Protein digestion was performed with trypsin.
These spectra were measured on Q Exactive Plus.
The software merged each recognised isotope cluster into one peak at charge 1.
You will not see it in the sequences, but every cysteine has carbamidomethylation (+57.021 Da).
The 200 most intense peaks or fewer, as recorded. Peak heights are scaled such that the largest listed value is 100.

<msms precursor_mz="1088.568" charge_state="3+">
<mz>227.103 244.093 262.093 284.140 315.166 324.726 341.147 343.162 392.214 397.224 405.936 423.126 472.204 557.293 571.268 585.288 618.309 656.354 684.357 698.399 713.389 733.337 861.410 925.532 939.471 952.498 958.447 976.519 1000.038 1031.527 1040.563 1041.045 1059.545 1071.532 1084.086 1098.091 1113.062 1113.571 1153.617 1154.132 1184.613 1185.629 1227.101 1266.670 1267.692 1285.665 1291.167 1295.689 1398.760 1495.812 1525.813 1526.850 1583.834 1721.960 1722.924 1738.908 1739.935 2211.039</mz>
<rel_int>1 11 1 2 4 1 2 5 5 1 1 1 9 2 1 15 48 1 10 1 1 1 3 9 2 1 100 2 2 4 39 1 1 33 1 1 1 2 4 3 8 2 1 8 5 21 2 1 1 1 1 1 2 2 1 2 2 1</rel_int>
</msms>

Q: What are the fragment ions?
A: 392.214 = y4, 618.309 = y6, 733.337 = y7, 958.447 = y9, 1071.532 = y10, 1184.613 = y11, 1285.665 = y12, 1398.760 = y13, 1738.908 = y16, 244.093 = b3, 343.162 = b4, 472.204 = b5, 585.288 = b6, 684.357 = b7, 925.532 = b9, 1040.563 = b10, 1266.670 = b12, 1153.617 = b21 2+, 315.166 = a4, 557.293 = a6, 227.103 = PE internal, 284.140 = PW internal, 341.147 = PQD internal, 397.224 = PWL internal

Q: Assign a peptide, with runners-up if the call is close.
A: DAGVELVKLDPEKMGPWLTIIPQDPESSAK
Confidence: confident

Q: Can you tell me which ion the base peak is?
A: Peak at m/z 958.447, assigned y9: the last 9 residues (PQDPESSAK), charge 1+.